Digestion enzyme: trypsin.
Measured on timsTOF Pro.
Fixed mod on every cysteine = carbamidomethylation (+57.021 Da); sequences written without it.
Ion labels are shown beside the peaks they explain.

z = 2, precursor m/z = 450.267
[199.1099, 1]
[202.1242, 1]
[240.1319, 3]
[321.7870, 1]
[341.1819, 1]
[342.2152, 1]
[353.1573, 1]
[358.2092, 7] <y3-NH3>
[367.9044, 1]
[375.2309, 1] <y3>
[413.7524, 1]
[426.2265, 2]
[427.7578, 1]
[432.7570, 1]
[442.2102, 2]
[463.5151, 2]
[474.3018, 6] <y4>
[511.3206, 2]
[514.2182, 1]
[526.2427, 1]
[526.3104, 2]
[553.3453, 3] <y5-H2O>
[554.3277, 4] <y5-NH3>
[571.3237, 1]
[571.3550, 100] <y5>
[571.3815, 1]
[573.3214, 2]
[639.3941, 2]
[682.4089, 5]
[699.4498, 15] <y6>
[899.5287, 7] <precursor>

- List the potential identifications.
  1) AEKPVLSR - 99%

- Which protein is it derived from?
  Ribosome-recycling factor (frr, B8GWS0), residues 4 to 11.

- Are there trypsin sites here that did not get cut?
  Zero missed sites.

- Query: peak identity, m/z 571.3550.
  m/z 571.3550 represents y5, namely the last 5 residues (PVLSR), charge 1+.